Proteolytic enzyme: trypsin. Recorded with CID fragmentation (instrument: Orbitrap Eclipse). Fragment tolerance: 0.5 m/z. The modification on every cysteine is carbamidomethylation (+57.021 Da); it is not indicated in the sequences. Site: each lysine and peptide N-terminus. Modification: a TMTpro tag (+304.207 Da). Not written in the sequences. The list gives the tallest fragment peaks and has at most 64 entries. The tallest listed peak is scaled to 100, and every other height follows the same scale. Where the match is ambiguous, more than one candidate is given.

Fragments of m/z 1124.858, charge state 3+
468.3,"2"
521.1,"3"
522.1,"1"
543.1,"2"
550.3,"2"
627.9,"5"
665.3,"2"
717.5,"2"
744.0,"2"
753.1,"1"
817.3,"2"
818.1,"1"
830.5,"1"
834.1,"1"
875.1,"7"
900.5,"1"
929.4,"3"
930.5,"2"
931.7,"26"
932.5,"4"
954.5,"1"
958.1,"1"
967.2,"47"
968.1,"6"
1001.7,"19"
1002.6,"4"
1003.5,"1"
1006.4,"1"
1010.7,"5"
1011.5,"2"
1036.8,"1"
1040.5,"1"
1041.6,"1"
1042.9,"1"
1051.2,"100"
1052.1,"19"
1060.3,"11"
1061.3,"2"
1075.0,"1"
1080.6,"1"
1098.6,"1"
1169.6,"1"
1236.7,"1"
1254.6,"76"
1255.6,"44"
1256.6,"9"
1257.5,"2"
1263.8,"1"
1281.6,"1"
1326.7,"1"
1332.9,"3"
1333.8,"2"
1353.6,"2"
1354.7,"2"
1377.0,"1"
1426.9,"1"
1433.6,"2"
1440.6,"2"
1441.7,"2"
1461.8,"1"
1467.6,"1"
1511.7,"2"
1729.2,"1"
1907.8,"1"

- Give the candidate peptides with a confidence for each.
  YPNFDVEYTAEDLASVPPMTYDPYDR (prob. 0.99)

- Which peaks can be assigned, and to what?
  - b16-H2O^2+, 1051.2
- y10, 1254.6
- b14^2+, 967.2
- y10 13C, 1255.6
- b13^2+, 931.7
- b15-H2O^2+, 1001.7
- b16^2+, 1060.3
- b12^2+, 875.1
- y10^2+, 627.9
- b15^2+, 1010.7
- y7, 929.4
- b1, 468.3
- y4, 550.3
- b11^2+, 817.3
- y11, 1353.6
- y7 13C, 930.5
- y11 13C, 1354.7
- y13, 1511.7

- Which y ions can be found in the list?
  y4, y7, y10, y11 and y13.

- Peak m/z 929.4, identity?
  At m/z 929.4: y7, corresponding to the last 7 residues (TYDPYDR), charge 1+.